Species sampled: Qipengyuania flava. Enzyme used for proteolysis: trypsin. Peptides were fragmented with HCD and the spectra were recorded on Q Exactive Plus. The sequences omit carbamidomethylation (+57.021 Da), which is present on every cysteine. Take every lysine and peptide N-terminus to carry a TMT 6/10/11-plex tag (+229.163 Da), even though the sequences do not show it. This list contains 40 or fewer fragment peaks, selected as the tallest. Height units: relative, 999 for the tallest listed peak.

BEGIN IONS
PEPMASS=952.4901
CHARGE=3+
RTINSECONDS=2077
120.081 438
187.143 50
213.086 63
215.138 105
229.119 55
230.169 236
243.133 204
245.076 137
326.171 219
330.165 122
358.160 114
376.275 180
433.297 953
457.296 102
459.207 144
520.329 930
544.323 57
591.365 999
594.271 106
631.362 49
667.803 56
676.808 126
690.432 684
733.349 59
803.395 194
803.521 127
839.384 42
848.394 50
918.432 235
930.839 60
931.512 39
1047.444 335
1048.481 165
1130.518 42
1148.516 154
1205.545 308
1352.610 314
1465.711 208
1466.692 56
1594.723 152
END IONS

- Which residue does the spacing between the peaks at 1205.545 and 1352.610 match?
  Peak-to-peak difference 147.065; matches phenylalanine (F), residue mass 147.068.

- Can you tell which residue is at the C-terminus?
  K = lysine.

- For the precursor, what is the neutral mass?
  The expression (m/z − 1.00728) × 3 evaluates to 2854.448 Da.

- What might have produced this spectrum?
  LNSSGDN(+0.98)ETGFLETLDEIVASGK
How sure: 99%
Not ruled out: nothing close

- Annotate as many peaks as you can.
  591.365,y4
433.297,y2
520.329,y3
690.432,y5
120.081,imm(F)
1352.610,b11
1205.545,b10
230.169,tag ion
918.432,b7
1465.711,b12
243.133,internal LE
376.275,y1
1148.516,b9
1594.723,b13
459.207,internal ETLD
245.076,internal N(+0.98)E
803.521,y6
330.165,internal TLD
358.160,internal LDE
215.138,internal TL
457.296,b2
544.323,b3
229.119,internal LD
187.143,internal TL-CO
631.362,b4
1130.518,b9-H2O

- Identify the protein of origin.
  Glutamate--cysteine ligase (D0Y83_08155, A0A5P6NB49), residues 408 to 430; number of other genes with the same peptide: 1.

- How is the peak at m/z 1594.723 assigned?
  m/z 1594.723 is labelled b13, which refers to the first 13 residues (LNSSGDNETGFLE), charge 1+.